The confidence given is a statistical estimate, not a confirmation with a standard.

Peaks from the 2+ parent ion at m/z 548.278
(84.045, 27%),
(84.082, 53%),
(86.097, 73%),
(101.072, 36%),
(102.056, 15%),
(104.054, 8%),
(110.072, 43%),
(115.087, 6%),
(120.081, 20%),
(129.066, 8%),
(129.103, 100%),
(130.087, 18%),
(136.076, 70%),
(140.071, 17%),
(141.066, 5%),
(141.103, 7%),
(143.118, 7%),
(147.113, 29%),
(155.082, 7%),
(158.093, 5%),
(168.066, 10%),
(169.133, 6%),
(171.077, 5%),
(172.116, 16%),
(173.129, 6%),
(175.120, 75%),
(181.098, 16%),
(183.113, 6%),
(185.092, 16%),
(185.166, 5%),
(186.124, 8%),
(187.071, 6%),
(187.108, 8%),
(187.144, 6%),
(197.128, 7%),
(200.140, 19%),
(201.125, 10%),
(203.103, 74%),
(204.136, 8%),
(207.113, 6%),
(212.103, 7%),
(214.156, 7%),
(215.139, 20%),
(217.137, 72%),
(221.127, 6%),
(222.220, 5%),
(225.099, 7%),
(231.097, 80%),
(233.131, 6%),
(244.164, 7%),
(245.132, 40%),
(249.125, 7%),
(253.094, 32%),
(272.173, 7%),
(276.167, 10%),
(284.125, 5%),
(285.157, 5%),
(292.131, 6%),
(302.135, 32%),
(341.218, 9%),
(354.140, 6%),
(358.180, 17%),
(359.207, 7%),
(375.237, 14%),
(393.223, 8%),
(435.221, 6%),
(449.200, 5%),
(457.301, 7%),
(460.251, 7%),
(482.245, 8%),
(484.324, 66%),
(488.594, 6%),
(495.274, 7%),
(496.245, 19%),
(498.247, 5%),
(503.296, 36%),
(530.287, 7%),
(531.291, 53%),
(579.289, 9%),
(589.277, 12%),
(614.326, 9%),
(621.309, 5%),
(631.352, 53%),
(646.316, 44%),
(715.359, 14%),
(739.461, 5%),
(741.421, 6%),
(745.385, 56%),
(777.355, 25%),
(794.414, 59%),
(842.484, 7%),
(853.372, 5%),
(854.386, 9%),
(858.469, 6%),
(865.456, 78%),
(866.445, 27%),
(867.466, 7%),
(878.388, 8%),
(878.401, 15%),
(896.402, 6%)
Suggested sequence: TEAYQQVTR
How sure: fairly confident
Could also be: -
Chemical formula: C46H74N14O17
Explained intensity: 34%
Backbone bonds with an ion: 7 of 8
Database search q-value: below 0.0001
Protein: Glycogen debranching enzyme (BJF96_g10097, A0A2J8D574)
Neutral mass: 1094.541 Da
Residues whose order the peaks leave open: T1-E2
Fragment matches: 231.097 b2, 865.456 y7, 175.120 y1, 203.103 a2, 136.076 immonium Y, 794.414 y6, 631.352 y5, 503.296 y4, 101.072 immonium Q, 302.135 b3, 84.045 immonium E-H2O, 102.056 immonium E, 375.237 y3, 276.167 y2, 614.326 y5-NH3, 158.093 y1-NH3, 284.125 b3-H2O

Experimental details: Organism(s): Verticillium dahliae JR2. The sample: strain: JR2; material: mycelium; medium: potato dextrose medium; time: 72 h growth; extract: GFP-Trap affinity pull-down. The enzyme used for digestion was trypsin. Spectrometer: Q Exactive HF. Fragments with a clear isotope pattern were recalculated as singly charged ions.